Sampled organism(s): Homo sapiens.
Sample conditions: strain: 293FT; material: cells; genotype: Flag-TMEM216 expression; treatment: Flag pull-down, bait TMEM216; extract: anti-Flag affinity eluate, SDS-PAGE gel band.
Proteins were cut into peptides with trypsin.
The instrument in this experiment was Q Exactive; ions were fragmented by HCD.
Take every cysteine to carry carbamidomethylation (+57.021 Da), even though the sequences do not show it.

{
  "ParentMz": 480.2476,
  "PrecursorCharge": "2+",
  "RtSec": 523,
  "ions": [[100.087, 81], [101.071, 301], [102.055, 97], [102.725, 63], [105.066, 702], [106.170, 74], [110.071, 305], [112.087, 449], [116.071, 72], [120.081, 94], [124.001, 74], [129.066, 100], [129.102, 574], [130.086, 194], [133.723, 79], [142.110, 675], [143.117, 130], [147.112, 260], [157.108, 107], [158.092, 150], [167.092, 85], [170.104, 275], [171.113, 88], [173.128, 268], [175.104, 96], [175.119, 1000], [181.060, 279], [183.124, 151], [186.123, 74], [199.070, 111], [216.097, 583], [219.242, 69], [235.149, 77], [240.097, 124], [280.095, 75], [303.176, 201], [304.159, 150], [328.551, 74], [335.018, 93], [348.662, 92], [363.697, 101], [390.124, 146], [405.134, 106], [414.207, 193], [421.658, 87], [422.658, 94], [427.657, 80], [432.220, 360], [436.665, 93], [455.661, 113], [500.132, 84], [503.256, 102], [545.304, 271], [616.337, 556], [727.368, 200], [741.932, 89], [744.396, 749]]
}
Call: SQQALQER
Posterior probability: 99%
Lower-ranked matches: nothing close
Modified residues: none | Formula: C38H66N14O15 | Backbone bonds with an ion: 6 of 7 | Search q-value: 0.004 | Source protein: Sperm-associated antigen 5 (SPAG5, Q96R06) | Residues: 673-680 | Species: Homo sapiens | Order not shown by the fragments: S1-Q2
Assigned peaks:
175.119 y1
304.159 y2
432.220 y3
545.304 y4
616.337 y5
744.396 y6
216.097 b2
157.108 y1-H2O
158.092 y1-NH3
414.207 y3-H2O
727.368 y6-NH3
363.697 y6-H2O++
199.070 b2-NH3
101.071 Imm-Q
102.055 Imm-E
112.087 Imm-R-NH3